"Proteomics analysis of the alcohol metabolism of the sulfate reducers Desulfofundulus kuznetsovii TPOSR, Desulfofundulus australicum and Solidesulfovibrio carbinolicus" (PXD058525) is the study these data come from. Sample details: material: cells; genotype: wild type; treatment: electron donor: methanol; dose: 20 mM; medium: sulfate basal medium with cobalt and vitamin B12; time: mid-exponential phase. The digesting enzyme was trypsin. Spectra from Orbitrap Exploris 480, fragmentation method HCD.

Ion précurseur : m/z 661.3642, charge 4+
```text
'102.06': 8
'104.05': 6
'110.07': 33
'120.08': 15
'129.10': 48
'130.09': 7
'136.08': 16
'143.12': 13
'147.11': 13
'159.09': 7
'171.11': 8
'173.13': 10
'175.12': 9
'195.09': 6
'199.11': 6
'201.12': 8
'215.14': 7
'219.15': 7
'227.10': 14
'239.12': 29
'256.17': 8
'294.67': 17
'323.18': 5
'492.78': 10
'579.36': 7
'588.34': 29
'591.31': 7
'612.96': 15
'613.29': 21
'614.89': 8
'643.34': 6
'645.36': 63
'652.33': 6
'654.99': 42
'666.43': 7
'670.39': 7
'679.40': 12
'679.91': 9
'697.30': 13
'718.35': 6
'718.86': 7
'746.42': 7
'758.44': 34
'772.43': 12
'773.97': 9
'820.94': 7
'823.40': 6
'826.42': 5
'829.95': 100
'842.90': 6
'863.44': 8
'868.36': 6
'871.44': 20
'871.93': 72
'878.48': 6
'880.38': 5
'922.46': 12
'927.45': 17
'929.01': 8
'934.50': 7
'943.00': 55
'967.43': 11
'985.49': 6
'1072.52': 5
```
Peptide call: LRPVSLILQHAEGEDPELGPGSTVK (highly likely, 90%)
Error: +7.6 ppm
Cleavages seen: 11 of 24
Protein: Uncharacterized protein (C3Y92_16190, A0A4P6HPJ6)
Measured neutral mass: 2641.428 Da
Order taken from the database: L1-L6, I7-H10, G13-E14, P20-V24
Marked peaks:
  147.11 y1+
  588.34 y6+
  294.67 y6++
  645.36 y7+
  323.18 y7++
  758.44 y8+
  492.78 y10++
  666.43 b6+
  579.36 b10++
  614.89 b11++
  679.40 b12++
  772.43 b14++
  829.95 b15++
  878.48 b16++
  943.00 b17++
  129.10 y1-H2O+
  130.09 y1-NH3+
  175.12 b3-H2O++
  670.39 b12-H2O++
  820.94 b15-H2O++
  143.12 int(LG-CO)
  171.11 int(LG)
  173.13 int(SL-CO)
  199.11 int(PE-CO)
  201.12 int(SL)
  227.10 int(PE)
  102.06 imm. E
  110.07 imm. H